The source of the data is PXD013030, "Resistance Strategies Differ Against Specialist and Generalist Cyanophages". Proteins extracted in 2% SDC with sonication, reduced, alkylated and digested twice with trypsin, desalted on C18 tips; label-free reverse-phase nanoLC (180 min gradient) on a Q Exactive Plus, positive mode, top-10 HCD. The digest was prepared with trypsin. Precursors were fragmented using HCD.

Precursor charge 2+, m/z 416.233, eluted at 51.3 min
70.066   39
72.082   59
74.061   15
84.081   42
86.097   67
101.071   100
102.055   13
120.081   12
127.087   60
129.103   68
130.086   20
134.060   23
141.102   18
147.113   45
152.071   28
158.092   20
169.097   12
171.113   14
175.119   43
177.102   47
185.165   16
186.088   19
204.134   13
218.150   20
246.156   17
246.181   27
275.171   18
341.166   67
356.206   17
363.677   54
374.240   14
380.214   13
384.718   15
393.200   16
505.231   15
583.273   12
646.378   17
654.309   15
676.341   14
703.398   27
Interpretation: (cam)-AGSELVAK
Posterior probability: 0.80
Lower-ranked matches: something unlisted (confidence 0.20)
Observed mass: 830.451 Da
Ion assignments:
| m/z | ion |
|---|---|
| 72.082 | Imm-V |
| 84.081 | Imm-K-NH3 |
| 86.097 | Imm-L/I |
| 101.071 | a1 |
| 102.055 | Imm-E |
| 129.103 | y1-H2O |
| 130.086 | y1-NH3 |
| 147.113 | y1 |
| 158.092 | a2 |
| 186.088 | b2 |
| 218.150 | y2 |
| 646.378 | y6 |
| 703.398 | y7 |